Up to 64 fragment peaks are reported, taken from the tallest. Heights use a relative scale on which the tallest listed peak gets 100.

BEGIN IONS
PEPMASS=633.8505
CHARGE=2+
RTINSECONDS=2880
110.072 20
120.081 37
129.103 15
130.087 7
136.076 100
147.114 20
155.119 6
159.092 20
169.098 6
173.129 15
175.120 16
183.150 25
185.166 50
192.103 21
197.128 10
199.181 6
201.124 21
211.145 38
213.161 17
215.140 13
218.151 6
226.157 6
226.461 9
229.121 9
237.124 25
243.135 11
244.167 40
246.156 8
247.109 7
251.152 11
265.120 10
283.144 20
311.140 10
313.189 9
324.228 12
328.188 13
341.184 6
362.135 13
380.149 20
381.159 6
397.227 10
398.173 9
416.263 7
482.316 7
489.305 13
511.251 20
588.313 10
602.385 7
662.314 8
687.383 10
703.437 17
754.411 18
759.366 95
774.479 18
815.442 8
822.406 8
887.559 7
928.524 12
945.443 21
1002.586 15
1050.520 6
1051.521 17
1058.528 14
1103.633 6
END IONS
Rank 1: YTDIATLGTLAK
Probability: 50%
Also possible: YTDIATIGTLAK - 50%
These differ only by I and L, which have the same mass.
Precursor neutral mass: 1265.686 Da
Explained peaks, assuming the first: 147.114: y(1), 218.151: y(2), 489.305: y(5), 602.385: y(6), 703.437: y(7), 774.479: y(8), 887.559: y(9), 1002.586: y(10), 1103.633: y(11), 265.120: b(2), 380.149: b(3), 129.103: y(1)-H2O, 130.087: y(1)-NH3, 201.124: y(2)-NH3, 247.109: b(2)-H2O, 362.135: b(3)-H2O, 237.124: a(2), 136.076: immonium Y

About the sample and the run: Digested with trypsin. Fragmentation type: HCD.